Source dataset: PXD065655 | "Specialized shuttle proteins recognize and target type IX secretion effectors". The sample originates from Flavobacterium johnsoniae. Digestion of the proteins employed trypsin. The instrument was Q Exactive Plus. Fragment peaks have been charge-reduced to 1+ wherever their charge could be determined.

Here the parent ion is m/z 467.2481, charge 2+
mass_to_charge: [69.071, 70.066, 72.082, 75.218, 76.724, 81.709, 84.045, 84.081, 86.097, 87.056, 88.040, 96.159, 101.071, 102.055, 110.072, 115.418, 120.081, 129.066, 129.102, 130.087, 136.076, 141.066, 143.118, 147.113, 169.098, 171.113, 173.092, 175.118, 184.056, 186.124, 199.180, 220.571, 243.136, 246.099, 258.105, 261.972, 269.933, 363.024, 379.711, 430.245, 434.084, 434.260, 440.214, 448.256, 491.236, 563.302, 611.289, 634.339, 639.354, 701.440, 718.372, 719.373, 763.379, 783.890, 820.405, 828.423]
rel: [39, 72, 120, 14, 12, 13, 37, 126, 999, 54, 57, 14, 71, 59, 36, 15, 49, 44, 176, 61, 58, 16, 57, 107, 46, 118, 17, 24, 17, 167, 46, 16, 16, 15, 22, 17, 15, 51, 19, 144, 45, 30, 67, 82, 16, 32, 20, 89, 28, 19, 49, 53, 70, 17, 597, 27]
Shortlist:
1. IGEAESTVK (high)
Calculated mass: 932.4815 Da
Precursor mass error: +0.2 ppm
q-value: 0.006
Species: Flavobacterium johnsoniae
Observed mass: 932.482 Da
Assigned peaks:
  147.113 y1
  434.260 y4
  563.302 y5
  634.339 y6
  763.379 y7
  820.405 y8
  171.113 b2
  129.102 y1-18
  130.087 y1-17
  143.118 a2
  72.082 imm V
  84.045 imm E-18
  84.081 imm K-17
  86.097 imm L/I
  102.055 imm E